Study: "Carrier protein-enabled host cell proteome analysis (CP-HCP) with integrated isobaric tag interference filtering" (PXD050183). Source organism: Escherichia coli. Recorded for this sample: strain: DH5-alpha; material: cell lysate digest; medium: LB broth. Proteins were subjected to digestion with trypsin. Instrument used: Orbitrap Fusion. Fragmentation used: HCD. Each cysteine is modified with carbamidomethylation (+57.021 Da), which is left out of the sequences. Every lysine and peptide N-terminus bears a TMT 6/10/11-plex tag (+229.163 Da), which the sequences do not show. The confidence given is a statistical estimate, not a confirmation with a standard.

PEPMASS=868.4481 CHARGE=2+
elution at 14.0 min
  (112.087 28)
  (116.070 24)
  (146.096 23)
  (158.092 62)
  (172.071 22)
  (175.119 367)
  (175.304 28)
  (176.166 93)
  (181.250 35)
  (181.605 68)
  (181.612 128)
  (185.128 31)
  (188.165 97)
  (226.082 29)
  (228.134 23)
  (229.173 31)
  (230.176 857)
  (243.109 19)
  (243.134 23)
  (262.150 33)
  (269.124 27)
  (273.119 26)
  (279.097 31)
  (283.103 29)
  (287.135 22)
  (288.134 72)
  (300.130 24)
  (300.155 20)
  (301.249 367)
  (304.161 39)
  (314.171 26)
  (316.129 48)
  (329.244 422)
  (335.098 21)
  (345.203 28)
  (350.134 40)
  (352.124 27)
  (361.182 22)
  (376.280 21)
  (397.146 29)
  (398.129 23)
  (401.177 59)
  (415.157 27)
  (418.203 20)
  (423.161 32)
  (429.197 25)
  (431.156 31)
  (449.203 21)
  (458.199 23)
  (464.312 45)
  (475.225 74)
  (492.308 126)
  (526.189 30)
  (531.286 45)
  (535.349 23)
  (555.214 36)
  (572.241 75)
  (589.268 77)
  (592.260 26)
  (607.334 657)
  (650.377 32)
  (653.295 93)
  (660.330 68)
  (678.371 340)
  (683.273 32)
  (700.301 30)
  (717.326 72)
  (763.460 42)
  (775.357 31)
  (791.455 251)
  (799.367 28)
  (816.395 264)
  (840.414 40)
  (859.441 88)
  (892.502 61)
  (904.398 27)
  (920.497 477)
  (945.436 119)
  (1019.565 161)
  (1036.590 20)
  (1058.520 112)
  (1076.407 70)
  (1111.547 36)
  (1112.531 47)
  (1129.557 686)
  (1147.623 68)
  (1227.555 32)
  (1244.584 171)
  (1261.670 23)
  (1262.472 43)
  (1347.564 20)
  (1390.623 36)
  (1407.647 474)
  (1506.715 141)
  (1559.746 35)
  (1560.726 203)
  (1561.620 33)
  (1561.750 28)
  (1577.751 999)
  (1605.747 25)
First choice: VYDALEVQNGNER
Confidence in the match: 99%
Other candidates: none
Modifications: only the fixed ones | Observed mass: 1734.882 Da
What each peak is:
  112.087 R-NH3 immonium
  158.092 y1-NH3
  172.071 internal NG
  175.119 y1
  185.128 internal AL
  228.134 internal VQ
  243.109 internal QN
  243.134 internal LE
  279.097 internal YD
  287.135 y2-NH3
  300.130 internal QNG
  300.155 internal DAL
  304.161 y2
  314.171 internal ALE
  350.134 internal YDA
  401.177 y3-NH3
  415.157 internal NGNE
  418.203 y3
  429.197 internal DALE
  458.199 y4-NH3
  475.225 y4
  572.241 y5-NH3
  589.268 y5
  607.334 b3
  678.371 b4
  700.301 y6-NH3
  717.326 y6
  791.455 b5
  799.367 y7-NH3
  816.395 y7
  859.441 parent-H2O++
  892.502 a6
  920.497 b6
  945.436 y8
  1019.565 b7
  1058.520 y9
  1111.547 y10-H2O
  1112.531 y10-NH3
  1129.557 y10
  1147.623 b8
  1227.555 y11-NH3
  1244.584 y11
  1261.670 b9
  1390.623 y12-NH3
  1407.647 y12